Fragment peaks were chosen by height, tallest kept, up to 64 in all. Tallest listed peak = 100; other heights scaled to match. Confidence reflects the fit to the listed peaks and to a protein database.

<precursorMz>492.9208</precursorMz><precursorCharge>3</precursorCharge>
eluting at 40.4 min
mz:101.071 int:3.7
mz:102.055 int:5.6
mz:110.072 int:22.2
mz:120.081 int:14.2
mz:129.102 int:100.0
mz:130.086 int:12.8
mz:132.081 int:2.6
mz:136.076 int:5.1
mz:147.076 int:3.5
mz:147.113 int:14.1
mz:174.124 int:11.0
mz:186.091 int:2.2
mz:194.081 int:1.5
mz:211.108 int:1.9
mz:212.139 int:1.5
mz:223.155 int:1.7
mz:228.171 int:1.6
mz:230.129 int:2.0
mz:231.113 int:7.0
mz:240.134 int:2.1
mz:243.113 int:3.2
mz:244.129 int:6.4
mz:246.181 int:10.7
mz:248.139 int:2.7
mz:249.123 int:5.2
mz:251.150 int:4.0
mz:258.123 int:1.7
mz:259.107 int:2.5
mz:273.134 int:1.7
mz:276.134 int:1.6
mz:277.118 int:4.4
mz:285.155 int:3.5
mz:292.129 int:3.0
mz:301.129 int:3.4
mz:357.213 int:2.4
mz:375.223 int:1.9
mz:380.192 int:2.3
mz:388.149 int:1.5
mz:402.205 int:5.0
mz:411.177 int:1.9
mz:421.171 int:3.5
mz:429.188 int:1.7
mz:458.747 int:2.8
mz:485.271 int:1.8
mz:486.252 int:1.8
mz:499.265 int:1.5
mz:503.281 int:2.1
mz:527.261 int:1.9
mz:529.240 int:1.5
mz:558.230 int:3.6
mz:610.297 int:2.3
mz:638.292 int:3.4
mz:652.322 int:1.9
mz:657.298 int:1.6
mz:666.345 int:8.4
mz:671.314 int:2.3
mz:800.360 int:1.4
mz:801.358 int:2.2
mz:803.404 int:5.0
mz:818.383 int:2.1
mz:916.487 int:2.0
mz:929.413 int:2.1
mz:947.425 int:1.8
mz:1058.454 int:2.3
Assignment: [Carbamidomethyl]-VQFELHYQEVK
Estimated probability: 70%
Fragment matches: 101.07 is imm. Q, 102.06 is imm. E, 110.07 is imm. H, 120.08 is imm. F, 129.10 is a1, 130.09 is y1-NH3, 136.08 is imm. Y, 147.11 is y1, 223.16 is int(LH-CO), 228.17 is y2-H2O, 246.18 is y2, 248.14 is int(QF-CO), 249.12 is int(FE-CO), 251.15 is int(LH), 259.11 is int(FE-H2O), 273.13 is int(HY-CO), 276.13 is int(QF), 277.12 is int(FE), 285.16 is b2, 292.13 is int(YQ), 301.13 is int(HY), 357.21 is y3-H2O, 375.22 is y3, 380.19 is int(ELH), 402.21 is y6^2, 421.17 is int(YQE), 429.19 is int(HYQ), 458.75 is y7^2, 485.27 is y4-H2O, 486.25 is y4-NH3, 503.28 is y4, 527.26 is int(FELH), 558.23 is int(HYQE), 652.32 is y10-NH3^2, 666.35 is y5, 803.40 is y6, 916.49 is y7

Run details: In terms of species, the sample is from Mus musculus. Experimental condition: strain: CD1; material: plasma; extract: heparin-bound fraction; health: normal pancreas. Proteolysis: trypsin. The data come from Q Exactive.